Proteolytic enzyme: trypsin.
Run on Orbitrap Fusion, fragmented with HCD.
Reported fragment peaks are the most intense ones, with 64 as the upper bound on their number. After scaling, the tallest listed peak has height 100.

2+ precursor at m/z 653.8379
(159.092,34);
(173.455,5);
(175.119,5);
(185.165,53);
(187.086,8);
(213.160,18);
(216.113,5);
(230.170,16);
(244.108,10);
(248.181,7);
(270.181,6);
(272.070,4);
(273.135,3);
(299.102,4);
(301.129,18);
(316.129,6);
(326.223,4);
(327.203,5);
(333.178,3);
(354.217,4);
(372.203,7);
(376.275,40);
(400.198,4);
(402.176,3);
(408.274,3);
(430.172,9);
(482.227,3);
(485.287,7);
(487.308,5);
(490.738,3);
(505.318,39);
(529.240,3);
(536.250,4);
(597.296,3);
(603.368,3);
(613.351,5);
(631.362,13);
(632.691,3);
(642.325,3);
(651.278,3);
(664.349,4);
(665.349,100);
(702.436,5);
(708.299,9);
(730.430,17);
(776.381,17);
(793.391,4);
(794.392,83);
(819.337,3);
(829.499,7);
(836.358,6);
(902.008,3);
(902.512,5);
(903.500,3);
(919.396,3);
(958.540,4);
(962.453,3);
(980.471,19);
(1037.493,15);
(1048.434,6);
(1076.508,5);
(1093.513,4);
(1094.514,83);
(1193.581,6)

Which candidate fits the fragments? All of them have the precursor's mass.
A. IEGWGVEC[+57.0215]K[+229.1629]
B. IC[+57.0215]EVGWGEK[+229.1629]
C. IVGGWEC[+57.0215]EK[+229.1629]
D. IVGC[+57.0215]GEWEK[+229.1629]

Which one? C, IVGGWEC[+57.0215]EK[+229.1629]. Count the b and y ions that match: 5 for A, 4 for B, 14 for C and 8 for D.

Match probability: 0.99
Peak assignments: [(159.09, "Imm-W"), (185.17, "a2"), (213.16, "b2"), (216.11, "int. GW-CO"), (230.17, "cleaved tag"), (244.11, "int. GW"), (270.18, "b3"), (301.13, "int. GGW"), (316.13, "int. WE"), (327.20, "b4"), (376.28, "y1"), (400.20, "int. VGGW"), (430.17, "int. GGWE"), (482.23, "y5-NH3^2"), (487.31, "y2-H2O"), (490.74, "y5^2"), (505.32, "y2"), (597.30, "y8^2"), (642.33, "b6"), (665.35, "y3"), (776.38, "y4-H2O"), (794.39, "y4"), (962.45, "y5-H2O"), (980.47, "y5"), (1037.49, "y6"), (1076.51, "y7-H2O"), (1094.51, "y7"), (1193.58, "y8")]